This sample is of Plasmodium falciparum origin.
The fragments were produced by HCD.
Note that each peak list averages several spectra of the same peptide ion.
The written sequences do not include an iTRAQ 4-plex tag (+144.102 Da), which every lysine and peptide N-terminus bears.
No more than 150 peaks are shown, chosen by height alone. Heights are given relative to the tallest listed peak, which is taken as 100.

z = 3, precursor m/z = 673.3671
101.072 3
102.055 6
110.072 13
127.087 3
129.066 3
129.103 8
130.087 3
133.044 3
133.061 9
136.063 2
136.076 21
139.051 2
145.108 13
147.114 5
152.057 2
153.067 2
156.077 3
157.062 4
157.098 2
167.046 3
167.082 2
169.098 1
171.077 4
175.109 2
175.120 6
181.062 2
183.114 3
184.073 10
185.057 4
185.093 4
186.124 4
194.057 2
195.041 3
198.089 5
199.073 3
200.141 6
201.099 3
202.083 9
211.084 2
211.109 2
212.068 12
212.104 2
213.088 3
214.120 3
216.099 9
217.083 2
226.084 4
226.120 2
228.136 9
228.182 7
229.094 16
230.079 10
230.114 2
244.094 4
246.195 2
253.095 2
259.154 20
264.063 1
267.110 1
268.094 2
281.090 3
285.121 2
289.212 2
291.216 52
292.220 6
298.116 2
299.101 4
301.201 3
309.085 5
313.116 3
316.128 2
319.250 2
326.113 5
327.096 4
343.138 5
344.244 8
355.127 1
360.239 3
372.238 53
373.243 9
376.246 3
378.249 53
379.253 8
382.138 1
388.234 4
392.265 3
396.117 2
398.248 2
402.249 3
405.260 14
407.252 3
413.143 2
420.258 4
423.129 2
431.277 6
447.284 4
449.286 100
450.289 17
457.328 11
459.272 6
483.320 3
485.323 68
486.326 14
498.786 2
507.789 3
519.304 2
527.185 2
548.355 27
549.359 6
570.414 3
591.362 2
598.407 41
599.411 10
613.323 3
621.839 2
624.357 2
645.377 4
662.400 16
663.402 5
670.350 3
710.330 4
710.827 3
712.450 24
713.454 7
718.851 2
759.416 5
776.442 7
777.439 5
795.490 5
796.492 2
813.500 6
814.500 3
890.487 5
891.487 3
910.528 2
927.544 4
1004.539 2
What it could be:
1) NIILNTNSNNNNVASK | 99%
Chemical formula: C78[13C]6H144N26[15N]2O29
Calculated mass: 2017.0796 Da
Cleavages seen: 14 of 15
Residues whose order the peaks leave open: S8-N9
Peak identities: 291.216 = y1 | 378.249 = y2 | 449.286 = y3 | 548.355 = y4 | 662.400 = y5 | 776.442 = y6 | 890.487 = y7 | 259.154 = b1 | 372.238 = b2 | 485.323 = b3 | 598.407 = b4 | 712.450 = b5 | 813.500 = b6 | 927.544 = b7 | 360.239 = y2-H2O | 431.277 = y3-H2O | 645.377 = y5-NH3 | 759.416 = y6-NH3 | 795.490 = b6-H2O | 344.244 = a2 | 457.328 = a3 | 570.414 = a4 | 184.073 = NS-H2O internal | 186.124 = NV-CO internal | 198.089 = NT-H2O internal | 200.141 = LN-CO internal | 201.099 = NN-CO internal | 202.083 = NS internal | 214.120 = NV internal | 216.099 = NT internal | 228.136 = LN internal | 229.094 = NN internal | 298.116 = NSN-H2O internal | 316.128 = NSN internal | 343.138 = NNN internal | 145.108 = whole tag | 292.220 = y1 M+1 | 373.243 = b2 M+1 | 379.253 = y2 M+1 | 450.289 = y3 M+1 | 486.326 = b3 M+1 | 549.359 = y4 M+1 | 599.411 = b4 M+1 | 663.402 = y5 M+1 | 713.454 = b5 M+1 | 777.439 = y6 M+1 | 796.492 = b6-H2O M+1 | 814.500 = b6 M+1 | 891.487 = y7 M+1